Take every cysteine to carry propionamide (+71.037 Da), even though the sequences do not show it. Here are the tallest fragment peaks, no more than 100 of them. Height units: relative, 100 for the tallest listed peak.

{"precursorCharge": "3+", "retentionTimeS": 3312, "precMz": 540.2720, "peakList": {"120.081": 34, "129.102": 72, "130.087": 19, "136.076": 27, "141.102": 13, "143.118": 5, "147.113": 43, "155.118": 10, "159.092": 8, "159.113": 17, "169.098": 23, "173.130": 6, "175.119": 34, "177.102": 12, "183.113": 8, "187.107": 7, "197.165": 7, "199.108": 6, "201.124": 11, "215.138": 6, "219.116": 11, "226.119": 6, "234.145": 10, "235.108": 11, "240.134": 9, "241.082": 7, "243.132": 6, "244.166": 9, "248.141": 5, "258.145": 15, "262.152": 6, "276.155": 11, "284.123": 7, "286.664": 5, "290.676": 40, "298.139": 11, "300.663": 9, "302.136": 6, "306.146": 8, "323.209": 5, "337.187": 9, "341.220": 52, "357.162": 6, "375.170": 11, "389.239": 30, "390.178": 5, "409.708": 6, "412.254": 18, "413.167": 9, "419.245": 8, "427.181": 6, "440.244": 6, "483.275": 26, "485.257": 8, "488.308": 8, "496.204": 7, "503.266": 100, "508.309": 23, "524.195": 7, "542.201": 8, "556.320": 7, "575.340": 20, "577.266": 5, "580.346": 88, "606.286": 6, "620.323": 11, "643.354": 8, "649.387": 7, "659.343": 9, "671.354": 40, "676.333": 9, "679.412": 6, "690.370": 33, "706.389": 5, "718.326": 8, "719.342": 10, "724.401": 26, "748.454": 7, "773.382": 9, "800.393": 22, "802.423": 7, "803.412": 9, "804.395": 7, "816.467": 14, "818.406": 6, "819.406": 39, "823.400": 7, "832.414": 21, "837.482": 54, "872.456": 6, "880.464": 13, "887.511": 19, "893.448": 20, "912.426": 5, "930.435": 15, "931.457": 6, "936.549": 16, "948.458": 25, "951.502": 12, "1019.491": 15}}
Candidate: KCSLPAEEDSVLEK 99%
Chemical formula: C68H115N17O26S | Theoretical neutral mass: 1617.7920 Da | Bond coverage: 11 of 13 | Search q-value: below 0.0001 | Protein match: Microtubule-associated protein 4 (MAP4, P27816) | Position in protein: 634-647 | Taxon: Homo sapiens | Order not fixed by the main ion series: K1-S3
Marked peaks:
m/z 129.10: y(1)-H2O
m/z 130.09: y(1)-NH3
m/z 147.11: y(1)
m/z 243.13: b(4)-H2O++
m/z 258.15: y(2)-H2O
m/z 276.16: y(2)
m/z 284.12: internal-DSV-H2O
m/z 298.14: internal-PAE
m/z 300.66: b(5)++
m/z 302.14: internal-DSV
m/z 357.16: internal-CSL-H2O
m/z 375.17: internal-CSL
m/z 389.24: y(3)
m/z 390.18: b(3)
m/z 427.18: internal-PAEE
m/z 485.26: b(4)-H2O
m/z 488.31: y(4)
m/z 503.27: b(4)
m/z 575.34: y(5)
m/z 671.35: b(6)
m/z 690.37: y(6)
m/z 800.39: b(7)
m/z 819.41: y(7)
m/z 930.44: y(8)-H2O
m/z 948.46: y(8)
m/z 1019.49: y(9)

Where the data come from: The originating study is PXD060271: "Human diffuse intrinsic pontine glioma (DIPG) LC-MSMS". This sample is of Homo sapiens origin. The proteins had been digested by trypsin. Mass spectrometer: Q Exactive HF. Fragmentation method: HCD.